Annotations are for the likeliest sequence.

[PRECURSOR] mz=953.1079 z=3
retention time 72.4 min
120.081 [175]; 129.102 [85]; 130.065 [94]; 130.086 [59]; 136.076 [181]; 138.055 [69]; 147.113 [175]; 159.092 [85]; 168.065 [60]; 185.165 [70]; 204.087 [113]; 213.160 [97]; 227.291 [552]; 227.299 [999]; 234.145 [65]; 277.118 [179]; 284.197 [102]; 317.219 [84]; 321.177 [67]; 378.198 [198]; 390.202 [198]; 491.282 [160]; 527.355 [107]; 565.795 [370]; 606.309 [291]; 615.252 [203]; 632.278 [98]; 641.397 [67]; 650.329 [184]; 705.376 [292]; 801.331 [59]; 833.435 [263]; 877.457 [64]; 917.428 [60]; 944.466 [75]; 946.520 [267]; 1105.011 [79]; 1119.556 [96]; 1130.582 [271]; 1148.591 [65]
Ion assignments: 147.113 -> y1, 234.145 -> y2, 321.177 -> y3, 378.198 -> y4, 491.282 -> y5, 606.309 -> y6, 705.376 -> y7, 833.435 -> y8, 946.520 -> y9, 1148.591 -> y10, 632.278 -> b6, 917.428 -> b8, 129.102 -> y1-H2O, 130.086 -> y1-NH3, 1130.582 -> y10-H2O, 565.795 -> y10-H2O²⁺, 1105.011 -> y20-NH3²⁺, 615.252 -> b6-NH3, 801.331 -> b7-NH3, 120.081 -> immonium F, 136.076 -> immonium Y, 159.092 -> immonium W
First choice: QGNFNAWVAGSYGNDQW[Oxidation]LQVDLGSSK 40%
Observed mass: 2856.302 Da

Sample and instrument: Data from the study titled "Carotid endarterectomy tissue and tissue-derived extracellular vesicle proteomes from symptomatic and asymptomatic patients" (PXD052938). Material from Homo sapiens was analysed. Enzyme: trypsin. Spectra from Orbitrap Exploris 480, fragmentation method HCD.